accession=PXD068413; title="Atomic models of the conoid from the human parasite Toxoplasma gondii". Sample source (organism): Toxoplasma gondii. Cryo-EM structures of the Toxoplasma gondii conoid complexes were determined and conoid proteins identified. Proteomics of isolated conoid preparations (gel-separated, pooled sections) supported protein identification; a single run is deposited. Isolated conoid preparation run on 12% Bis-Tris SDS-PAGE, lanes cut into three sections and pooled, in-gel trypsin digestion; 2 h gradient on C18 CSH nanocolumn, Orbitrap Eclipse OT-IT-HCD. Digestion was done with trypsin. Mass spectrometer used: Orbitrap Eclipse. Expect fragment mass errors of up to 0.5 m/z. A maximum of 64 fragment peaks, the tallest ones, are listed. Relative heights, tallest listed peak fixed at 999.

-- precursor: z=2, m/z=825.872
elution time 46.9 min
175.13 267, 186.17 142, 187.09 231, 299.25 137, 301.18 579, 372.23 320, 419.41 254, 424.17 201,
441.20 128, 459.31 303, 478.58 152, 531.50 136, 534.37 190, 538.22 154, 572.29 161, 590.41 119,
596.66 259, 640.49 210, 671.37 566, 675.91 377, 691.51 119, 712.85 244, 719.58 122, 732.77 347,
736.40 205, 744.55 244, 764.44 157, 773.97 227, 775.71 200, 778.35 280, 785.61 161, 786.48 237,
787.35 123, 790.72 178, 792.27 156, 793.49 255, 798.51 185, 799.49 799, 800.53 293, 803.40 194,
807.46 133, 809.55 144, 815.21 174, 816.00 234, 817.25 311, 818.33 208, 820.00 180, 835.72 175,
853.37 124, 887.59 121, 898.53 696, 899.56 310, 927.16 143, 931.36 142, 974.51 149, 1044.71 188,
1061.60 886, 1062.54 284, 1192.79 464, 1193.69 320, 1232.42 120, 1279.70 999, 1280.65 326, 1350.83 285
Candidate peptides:
#1 DANASMYVQHDIMR (secure)
Calculated monoisotopic mass: 1649.7290 Da; Bonds covered: 11 of 13; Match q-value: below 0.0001; Protein's organism: Toxoplasma gondii; Neutral mass: 1649.729 Da
Peak annotations: 175.13 (y1), 187.09 (b2), 301.18 (b3), 372.23 (b4), 419.41 (y3), 441.20 (b5-H2O), 459.31 (b5), 531.50 (y8²⁺), 534.37 (y4), 572.29 (b6-H2O), 590.41 (b6), 640.49 (y10²⁺), 671.37 (y5), 675.91 (y11²⁺), 732.77 (y12²⁺), 736.40 (b7-NH3), 799.49 (y6), 800.53 (y6+i), 817.25 (p-H2O²⁺), 898.53 (y7), 899.56 (y7+i), 1061.60 (y8), 1062.54 (y8+i), 1192.79 (y9), 1193.69 (y9+i), 1279.70 (y10), 1280.65 (y10+i), 1350.83 (y11)